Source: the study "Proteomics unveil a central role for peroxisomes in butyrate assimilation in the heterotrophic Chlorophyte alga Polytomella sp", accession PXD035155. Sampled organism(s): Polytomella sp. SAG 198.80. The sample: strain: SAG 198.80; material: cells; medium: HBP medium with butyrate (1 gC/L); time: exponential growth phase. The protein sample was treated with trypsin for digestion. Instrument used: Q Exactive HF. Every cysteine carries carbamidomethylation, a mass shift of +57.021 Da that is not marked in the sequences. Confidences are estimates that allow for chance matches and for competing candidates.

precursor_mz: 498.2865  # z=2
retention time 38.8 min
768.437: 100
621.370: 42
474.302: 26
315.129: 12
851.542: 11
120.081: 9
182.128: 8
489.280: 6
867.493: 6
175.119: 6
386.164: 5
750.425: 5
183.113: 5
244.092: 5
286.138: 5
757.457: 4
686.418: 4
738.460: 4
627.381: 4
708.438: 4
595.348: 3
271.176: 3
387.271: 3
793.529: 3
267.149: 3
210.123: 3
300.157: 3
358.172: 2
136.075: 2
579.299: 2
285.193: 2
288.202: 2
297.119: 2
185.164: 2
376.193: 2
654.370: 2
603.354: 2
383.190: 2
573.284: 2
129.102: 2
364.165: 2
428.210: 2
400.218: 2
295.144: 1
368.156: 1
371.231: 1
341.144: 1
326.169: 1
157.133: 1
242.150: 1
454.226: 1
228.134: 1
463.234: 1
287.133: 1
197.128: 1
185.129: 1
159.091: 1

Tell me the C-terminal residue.
R, arginine.

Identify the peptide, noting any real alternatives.
QVFFSVLR
Match probability: 99%

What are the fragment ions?
Imm-F at 120.081 | y1+ at 175.119 | b2-H2O+ at 210.123 | b2+ at 228.134 | internal FF-CO at 267.149 | y2-NH3+ at 271.176 | y2+ at 288.202 | internal FF at 295.144 | b3-NH3+ at 358.172 | y3+ at 387.271 | y4+ at 474.302 | prec-H2O++ at 489.280 | y5-H2O+ at 603.354 | y5+ at 621.370 | y6-H2O+ at 750.425 | y6+ at 768.437

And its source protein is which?
Phosphoenolpyruvate carboxylase (PPAR00522_LOCUS3346, A0A7S0Y925, Polytomella parva), residues 36 to 43.

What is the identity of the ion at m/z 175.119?
That peak, m/z 175.119, is y1+: the last residue (R), charge 1+.